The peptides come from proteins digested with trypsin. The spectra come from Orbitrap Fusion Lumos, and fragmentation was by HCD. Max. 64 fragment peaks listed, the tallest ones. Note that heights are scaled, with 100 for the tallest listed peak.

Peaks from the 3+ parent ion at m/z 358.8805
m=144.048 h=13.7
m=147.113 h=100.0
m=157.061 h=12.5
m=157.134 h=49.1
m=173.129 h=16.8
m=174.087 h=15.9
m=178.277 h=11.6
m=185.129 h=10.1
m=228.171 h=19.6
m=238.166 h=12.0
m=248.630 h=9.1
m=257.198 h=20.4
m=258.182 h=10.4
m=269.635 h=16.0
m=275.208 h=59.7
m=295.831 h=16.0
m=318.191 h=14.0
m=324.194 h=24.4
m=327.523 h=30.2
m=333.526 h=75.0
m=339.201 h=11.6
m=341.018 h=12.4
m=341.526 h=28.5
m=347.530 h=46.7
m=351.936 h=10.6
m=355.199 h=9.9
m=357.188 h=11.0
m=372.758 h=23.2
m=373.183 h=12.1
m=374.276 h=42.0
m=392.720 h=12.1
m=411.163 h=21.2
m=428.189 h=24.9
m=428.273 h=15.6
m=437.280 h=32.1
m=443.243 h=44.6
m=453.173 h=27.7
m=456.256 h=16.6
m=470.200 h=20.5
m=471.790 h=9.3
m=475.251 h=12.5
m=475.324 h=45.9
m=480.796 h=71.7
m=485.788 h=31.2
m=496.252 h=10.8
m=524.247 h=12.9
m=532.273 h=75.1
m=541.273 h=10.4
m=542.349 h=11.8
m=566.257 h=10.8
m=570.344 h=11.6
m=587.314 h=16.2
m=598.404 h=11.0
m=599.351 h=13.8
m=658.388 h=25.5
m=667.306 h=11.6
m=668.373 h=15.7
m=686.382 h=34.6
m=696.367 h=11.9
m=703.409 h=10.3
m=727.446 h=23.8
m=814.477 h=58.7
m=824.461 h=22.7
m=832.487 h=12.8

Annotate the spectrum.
{"147.113": "y1 +K", "275.208": "y2 +K", "374.276": "y3 +V", "475.324": "y4 +T", "238.166": "y4^2", "372.758": "y6^2 +RI", "437.280": "y7^2 +E", "480.796": "y8^2 +S", "257.198": "y2-18", "258.182": "y2-17", "428.273": "y7-18^2", "471.790": "y8-18^2", "470.200": "b4-17", "174.087": "a2", "373.183": "internal-SER"}

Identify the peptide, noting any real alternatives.
NSERITVKK
Probability: 99%

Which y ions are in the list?
y1, y2, y3, y4, y6, y7 and y8.

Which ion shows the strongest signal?
The peak at m/z 147.113 is assigned to y1, which represents the last residue (K), charge 1+.

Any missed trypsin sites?
Missed sites: 2, after R4 and K8.

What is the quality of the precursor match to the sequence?
We calculate m/z 358.8804, so the error is +0.3 ppm.